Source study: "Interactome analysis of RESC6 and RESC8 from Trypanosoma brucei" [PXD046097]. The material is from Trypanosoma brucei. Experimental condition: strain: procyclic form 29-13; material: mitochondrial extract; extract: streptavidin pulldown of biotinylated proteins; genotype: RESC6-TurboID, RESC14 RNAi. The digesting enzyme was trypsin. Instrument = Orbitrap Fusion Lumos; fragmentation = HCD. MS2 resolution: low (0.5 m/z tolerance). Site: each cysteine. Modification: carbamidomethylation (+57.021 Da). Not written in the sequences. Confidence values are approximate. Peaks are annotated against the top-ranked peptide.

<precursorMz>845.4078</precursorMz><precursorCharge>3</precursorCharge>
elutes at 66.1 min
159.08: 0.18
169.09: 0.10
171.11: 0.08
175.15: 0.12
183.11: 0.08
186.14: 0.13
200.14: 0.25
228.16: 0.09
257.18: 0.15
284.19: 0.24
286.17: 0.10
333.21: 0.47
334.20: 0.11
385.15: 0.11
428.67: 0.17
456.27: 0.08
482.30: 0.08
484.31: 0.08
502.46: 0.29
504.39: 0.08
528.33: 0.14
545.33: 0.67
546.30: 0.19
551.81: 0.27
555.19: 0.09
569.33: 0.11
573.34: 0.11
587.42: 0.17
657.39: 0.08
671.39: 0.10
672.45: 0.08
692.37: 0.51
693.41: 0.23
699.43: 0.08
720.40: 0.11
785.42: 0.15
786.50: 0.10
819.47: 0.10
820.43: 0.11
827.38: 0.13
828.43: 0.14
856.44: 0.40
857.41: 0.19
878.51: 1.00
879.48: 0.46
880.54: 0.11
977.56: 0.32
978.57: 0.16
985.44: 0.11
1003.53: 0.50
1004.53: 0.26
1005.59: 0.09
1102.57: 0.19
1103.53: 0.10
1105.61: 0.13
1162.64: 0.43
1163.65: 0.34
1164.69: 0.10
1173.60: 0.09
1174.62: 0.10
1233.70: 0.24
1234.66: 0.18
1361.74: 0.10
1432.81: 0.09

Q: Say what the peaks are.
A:
175.15 y1 +R
333.21 y3 +SA
545.33 y5 +PD
692.37 y6 +F
878.51 y7 +W
977.56 y8 +V
1105.61 y9 +Q
1162.64 y10 +G
1233.70 y11 +A
1361.74 y12 +Q
1432.81 y13 +A
169.09 b2 +PA
284.19 b3 +D
482.30 b5 +PT
569.33 b6 +S
785.42 b8 +SE
856.44 b9 +A
1003.53 b10 +F
502.46 b10^2+
1102.57 b11 +V
1173.60 b12 +A
587.42 b12^2+
228.16 y2-18
528.33 y5-17
1174.62 y22-18^2+
985.44 b10-18
828.43 a9
159.08 immonium W
546.30 y5 isotope
693.41 y6 isotope
857.41 b9 isotope
879.48 y7 isotope
978.57 y8 isotope
1004.53 b10 isotope
1103.53 b11 isotope
1163.65 y10 isotope
1234.66 y11 isotope

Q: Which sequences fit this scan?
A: PADPTSSEAFVAQAGQVWFPDSAR - 99%

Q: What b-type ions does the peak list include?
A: b2, b3, b5, b6, b8, b9, b10, b11 and b12.

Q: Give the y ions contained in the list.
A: y1, y3, y5, y6, y7, y8, y9, y10, y11, y12 and y13.